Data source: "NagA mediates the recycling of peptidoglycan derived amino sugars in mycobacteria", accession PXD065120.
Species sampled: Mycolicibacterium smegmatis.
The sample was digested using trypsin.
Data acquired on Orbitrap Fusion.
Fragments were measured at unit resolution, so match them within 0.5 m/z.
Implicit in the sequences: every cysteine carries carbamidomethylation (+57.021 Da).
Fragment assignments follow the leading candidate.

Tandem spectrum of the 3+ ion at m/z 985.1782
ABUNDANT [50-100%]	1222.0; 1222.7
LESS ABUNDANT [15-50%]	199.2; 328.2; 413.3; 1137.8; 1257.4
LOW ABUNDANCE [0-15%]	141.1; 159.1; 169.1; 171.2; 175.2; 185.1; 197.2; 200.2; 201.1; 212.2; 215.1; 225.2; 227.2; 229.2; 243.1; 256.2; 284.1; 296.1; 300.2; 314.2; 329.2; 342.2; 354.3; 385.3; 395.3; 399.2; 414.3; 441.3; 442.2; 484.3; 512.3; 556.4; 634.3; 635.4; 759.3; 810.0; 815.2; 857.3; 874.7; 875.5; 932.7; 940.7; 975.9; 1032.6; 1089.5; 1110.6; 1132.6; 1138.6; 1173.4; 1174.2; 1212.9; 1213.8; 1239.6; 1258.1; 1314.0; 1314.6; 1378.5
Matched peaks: {"y1+ +R": 175.2, "y3++ +FA": 197.2, "y6+ +AVA": 634.3, "y14++": 810.0, "y15++ +E": 874.7, "y20++": 1137.8, "y22++ +PA": 1222.0, "y23++ +A": 1257.4, "b2+ +VV": 199.2, "b3+ +E": 328.2, "b4+ +L": 441.3, "b5+ +A": 512.3, "y2-NH3+": 229.2, "a2+": 171.2, "a3+": 300.2, "a4+": 413.3, "a5+": 484.3, "b4+ iso1": 442.2, "y6+ iso1": 635.4}
Sequences that fit:
1. VVELAPAPNLSDELRQQICADAVAFAR [99%]
Modified residues: only the fixed ones
Calculated monoisotopic mass: 2952.5127 Da
Mass error: +0.0 ppm
Matched intensity: 54%
Backbone bonds with an ion: 10 of 26
Protein: Pyruvate carboxylase (pca, I7G857)
Position in protein: 238-264
Observed mass: 2952.513 Da